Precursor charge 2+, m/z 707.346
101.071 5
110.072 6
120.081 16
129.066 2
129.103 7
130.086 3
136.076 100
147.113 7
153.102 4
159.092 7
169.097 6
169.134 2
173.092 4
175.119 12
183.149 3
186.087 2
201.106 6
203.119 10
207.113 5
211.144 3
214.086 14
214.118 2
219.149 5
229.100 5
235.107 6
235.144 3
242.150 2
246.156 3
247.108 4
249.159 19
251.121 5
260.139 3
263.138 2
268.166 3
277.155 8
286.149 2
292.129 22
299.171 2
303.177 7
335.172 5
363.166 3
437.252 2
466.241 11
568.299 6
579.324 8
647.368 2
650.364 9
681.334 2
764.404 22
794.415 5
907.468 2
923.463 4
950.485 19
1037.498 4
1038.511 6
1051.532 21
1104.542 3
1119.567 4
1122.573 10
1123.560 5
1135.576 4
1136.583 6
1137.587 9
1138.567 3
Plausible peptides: {"GAYATWNALYGAR": "very high"}
Chemical formula: C65H92N18O18
Intensity explained: 63%
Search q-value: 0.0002
Observed mass: 1412.677 Da
Ions assigned: 136.08 [immonium Y], 292.13 [b3], 764.40 [y7], 1051.53 [y9], 249.16 [LY-CO internal], 950.49 [y8], 175.12 [y1], 466.24 [y4], 1122.57 [y10], 650.36 [y6], 277.16 [LY internal], 579.32 [y5], 303.18 [y3], 159.09 [immonium W], 235.11 [AY internal], 335.17 [a4], 101.07 [a2], 207.11 [AY-CO internal], 173.09 [AT internal], 363.17 [b4], 246.16 [y2], 299.17 [NAL internal], 186.09 [NA internal], 286.15 [y3-NH3], 129.07 [b2]

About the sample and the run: Protein digestion was performed with trypsin. Which instrument? Q Exactive.